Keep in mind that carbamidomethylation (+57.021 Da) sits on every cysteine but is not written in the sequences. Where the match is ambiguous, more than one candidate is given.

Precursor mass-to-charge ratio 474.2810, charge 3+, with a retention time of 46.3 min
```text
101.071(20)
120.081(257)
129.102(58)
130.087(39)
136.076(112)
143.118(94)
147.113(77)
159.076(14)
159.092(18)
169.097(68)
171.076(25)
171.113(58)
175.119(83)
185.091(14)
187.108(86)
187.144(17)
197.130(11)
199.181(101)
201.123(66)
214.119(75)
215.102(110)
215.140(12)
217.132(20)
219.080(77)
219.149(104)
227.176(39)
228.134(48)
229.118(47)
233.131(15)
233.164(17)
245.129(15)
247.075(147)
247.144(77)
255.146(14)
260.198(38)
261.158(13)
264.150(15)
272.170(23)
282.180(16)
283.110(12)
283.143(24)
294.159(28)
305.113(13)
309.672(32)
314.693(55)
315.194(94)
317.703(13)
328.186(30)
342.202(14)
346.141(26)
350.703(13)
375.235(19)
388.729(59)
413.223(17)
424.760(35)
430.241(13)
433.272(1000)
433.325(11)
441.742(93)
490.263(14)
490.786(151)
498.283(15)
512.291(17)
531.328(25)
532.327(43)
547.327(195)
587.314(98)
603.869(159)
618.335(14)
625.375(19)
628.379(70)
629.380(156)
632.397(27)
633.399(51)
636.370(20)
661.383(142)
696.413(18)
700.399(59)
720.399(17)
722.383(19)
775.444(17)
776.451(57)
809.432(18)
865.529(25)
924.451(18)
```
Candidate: VDIIDPAVLRPGR - 0.98
PTMs: none
Molecular formula: C63H109N19O18
Calculated monoisotopic mass: 1419.8198 Da
Mass error: +1.0 ppm
Share of listed intensity explained: 39%
Bond coverage: 6 of 12
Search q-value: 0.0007
Protein match: AAA+ ATPase domain-containing protein (PSYICH_LOCUS7031, A0A9P0CTB0)
Order not fixed by the main ion series: P6-G12
Peak labels: 175.12 y1, 865.53 y8, 433.27 y8++, 490.79 y9++, 547.33 y10++, 603.87 y11++, 661.38 y12++, 215.10 b2, 328.19 b3, 424.76 y8-NH3++, 187.11 a2, 342.20 internal DII

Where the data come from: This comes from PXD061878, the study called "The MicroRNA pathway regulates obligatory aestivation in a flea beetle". Sample: Psylliodes chrysocephalus. Conditions of this sample: material: whole body, adult females (pool of 4). Protease: trypsin. Measured on Q Exactive (HCD).